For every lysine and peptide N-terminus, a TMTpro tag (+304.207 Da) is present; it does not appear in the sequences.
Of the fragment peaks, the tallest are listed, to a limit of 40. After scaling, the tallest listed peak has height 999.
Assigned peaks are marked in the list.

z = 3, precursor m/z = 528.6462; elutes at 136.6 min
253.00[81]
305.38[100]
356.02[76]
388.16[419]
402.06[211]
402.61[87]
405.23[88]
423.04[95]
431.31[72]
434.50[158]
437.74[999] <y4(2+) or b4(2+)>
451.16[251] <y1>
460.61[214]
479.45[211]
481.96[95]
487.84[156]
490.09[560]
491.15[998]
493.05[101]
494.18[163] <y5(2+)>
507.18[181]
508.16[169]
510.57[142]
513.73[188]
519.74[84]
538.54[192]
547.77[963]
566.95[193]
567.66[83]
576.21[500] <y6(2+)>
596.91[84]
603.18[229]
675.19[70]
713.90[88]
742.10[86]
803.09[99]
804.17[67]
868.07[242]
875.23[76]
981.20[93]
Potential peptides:
- EYLYFLK [about even]
Measured neutral mass: 1582.917 Da

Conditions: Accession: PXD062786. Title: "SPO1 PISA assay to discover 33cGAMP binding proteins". Material from Bacillus phage SPO1 was analysed. Sample details: material: phage-infected cell lysate; extract: soluble protein after heat treatment (PISA); multiplexed conditions: buffer control, 3′3′-cGAMP 200 µM, 3′3′-cGG 200 µM; heat gradient 48–58 °C. The proteins underwent trypsin digestion. Which instrument and fragmentation? Orbitrap Eclipse and CID. Fragment masses are of low resolution, good to about 0.5 m/z.